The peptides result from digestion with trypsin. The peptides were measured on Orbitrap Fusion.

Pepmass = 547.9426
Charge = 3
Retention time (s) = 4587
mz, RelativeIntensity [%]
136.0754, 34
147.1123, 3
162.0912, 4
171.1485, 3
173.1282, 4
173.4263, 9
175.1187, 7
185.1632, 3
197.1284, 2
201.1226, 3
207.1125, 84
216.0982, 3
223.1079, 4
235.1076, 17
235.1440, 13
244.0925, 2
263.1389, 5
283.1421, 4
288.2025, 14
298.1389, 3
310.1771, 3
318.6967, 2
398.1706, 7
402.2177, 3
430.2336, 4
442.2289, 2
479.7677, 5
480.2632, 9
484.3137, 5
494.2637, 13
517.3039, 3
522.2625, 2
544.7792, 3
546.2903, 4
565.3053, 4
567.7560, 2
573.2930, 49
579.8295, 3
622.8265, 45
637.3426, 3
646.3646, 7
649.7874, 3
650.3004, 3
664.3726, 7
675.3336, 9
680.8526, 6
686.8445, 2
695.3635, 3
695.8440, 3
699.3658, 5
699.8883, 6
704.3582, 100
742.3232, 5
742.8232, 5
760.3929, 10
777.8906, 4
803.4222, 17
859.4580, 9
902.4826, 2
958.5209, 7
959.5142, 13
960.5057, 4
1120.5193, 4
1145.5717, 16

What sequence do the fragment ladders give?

With a charge of 3+, the precursor at m/z 547.9426 amounts to 1640.806 Da as a neutral molecule.

y series, C-terminal residue first, counted from water plus a proton (19.018):
y1 175.1187: +156.1009 = R
y2 288.2025: +113.0838 = L/I
y4 546.2903: +258.0878 = a gap consistent with E + E
y5 675.3336: +129.0433 = E
y6 803.4222: +128.0886 = K
y7 902.4826: +99.0604 = V
y8 959.5142: +57.0316 = G
y10 1145.5717: +186.0575 = a mass that would fit A + D, or E + G
Spacing between the final y ion and MH+: 496.24 = an unassigned stretch

b ions: N-terminus first, starting mass one proton (1.007):
b2 235.1076: +234.1003 = a mass that would fit A + Y, or F + S, or H + P
b3 398.1706: +163.0630 = Y

The complement of y 1145.5717 lies 99.08 from b 398.1706: V

Together the steps give [234.1003]YV[186.0575]GVKE[258.0878]LR, with each open stretch written as its mass. L is written for L/I.

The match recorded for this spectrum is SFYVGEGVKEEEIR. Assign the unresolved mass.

234.1003 Da is SF, whose residues add up to 234.100.
186.0575 Da is GE, whose residues add up to 186.064.
258.0878 Da is EE, whose residues add up to 258.085.
Calculated mass 1640.805 Da; observed 1640.806 Da.

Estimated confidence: confident, 99%
Peak assignments: imm Y = 136.0754 | y1 = 175.1187 | a2 = 207.1125 | b2 = 235.1076 | internal YV-CO = 235.1440 | internal GEG = 244.0925 | internal YV = 263.1389 | y2 = 288.2025 | b3 = 398.1706 | y6²⁺ = 402.2177 | y8²⁺ = 480.2632 | y9²⁺ = 544.7792 | y4 = 546.2903 | y10²⁺ = 573.2930 | y11²⁺ = 622.8265 | y5 = 675.3336 | y12-H2O²⁺ = 695.3635 | y12-NH3²⁺ = 695.8440 | y12²⁺ = 704.3582 | y13²⁺ = 777.8906 | y6 = 803.4222 | y7 = 902.4826 | y8 = 959.5142 | y10 = 1145.5717